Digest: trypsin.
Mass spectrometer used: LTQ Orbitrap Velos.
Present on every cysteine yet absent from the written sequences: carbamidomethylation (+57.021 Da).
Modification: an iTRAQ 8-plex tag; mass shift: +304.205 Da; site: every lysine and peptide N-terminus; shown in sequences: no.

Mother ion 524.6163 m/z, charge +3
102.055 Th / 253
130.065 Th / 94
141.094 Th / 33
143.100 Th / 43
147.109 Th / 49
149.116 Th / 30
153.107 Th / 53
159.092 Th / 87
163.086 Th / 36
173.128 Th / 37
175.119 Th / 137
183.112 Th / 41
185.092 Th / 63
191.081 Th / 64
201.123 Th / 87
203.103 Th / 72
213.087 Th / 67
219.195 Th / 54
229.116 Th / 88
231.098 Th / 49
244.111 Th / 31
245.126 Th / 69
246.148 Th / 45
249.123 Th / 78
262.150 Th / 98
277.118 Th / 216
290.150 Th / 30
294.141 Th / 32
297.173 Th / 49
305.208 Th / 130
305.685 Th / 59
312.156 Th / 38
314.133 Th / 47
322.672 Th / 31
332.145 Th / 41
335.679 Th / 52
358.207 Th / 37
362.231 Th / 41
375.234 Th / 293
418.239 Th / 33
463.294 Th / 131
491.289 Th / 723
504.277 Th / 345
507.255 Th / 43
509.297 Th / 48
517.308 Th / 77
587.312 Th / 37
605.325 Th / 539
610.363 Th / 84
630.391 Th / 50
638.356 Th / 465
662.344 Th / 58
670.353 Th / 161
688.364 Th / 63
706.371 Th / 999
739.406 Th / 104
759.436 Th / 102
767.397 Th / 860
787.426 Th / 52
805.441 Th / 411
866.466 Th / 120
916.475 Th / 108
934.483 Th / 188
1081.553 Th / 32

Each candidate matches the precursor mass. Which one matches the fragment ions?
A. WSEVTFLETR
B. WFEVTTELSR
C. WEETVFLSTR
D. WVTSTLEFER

(B)

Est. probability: 0.99
Marked peaks: 102.055 = immonium E; 159.092 = immonium W; 173.128 = int. VT-CO; 175.119 = y1+; 183.112 = int. VT-H2O; 185.092 = int. TT-H2O; 201.123 = int. VT; 203.103 = int. TT; 213.087 = int. TE-H2O; 229.116 = int. EV; 231.098 = int. TE; 245.126 = y2-NH3+; 249.123 = int. FE-CO; 262.150 = y2+; 277.118 = int. FE; 314.133 = int. TTE-H2O; 332.145 = int. TTE; 358.207 = y3-NH3+; 375.234 = y3+; 463.294 = a1+; 491.289 = b1+; 504.277 = y4+; 587.312 = y5-H2O+; 605.325 = y5+; 610.363 = a2+; 638.356 = b2+; 688.364 = y6-H2O+; 706.371 = y6+; 739.406 = a3+; 767.397 = b3+; 787.426 = y7-H2O+; 805.441 = y7+; 866.466 = b4+; 916.475 = y8-H2O+; 934.483 = y8+; 1081.553 = y9+